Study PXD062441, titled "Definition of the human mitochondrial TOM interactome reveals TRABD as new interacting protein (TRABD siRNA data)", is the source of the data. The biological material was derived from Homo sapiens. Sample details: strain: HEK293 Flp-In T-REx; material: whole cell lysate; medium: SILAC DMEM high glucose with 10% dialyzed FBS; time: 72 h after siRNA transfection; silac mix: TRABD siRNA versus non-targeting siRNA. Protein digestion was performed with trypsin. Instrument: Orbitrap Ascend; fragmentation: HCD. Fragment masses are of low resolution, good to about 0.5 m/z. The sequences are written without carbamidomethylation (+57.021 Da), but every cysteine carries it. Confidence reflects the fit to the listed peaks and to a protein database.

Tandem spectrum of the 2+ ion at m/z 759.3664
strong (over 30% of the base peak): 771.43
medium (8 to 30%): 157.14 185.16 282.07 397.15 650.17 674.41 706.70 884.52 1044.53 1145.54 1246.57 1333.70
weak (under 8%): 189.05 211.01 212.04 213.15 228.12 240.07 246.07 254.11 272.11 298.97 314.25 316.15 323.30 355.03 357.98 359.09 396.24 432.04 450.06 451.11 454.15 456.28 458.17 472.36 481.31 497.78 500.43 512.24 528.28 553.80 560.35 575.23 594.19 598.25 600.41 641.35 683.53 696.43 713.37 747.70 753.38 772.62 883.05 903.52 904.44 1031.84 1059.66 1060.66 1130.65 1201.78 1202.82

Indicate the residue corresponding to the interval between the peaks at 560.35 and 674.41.
Gap: 114.06 | Match: asparagine (N) | Residue mass: 114.04

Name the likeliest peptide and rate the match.
1. AISTTCIPNYPDR(+10), secure

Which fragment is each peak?
771.43 y6 | 1044.53 y8 | 1333.70 y11 or b12 | 1145.54 y9 | 884.52 y7 | 157.14 a2 | 185.16 y1 or b2 | 397.15 y3 | 1246.57 y10 | 674.41 y5 | 272.11 b3 | 772.62 y6 13C | 456.28 b5-H2O | 254.11 b3-H2O | 753.38 y6-H2O | 560.35 y4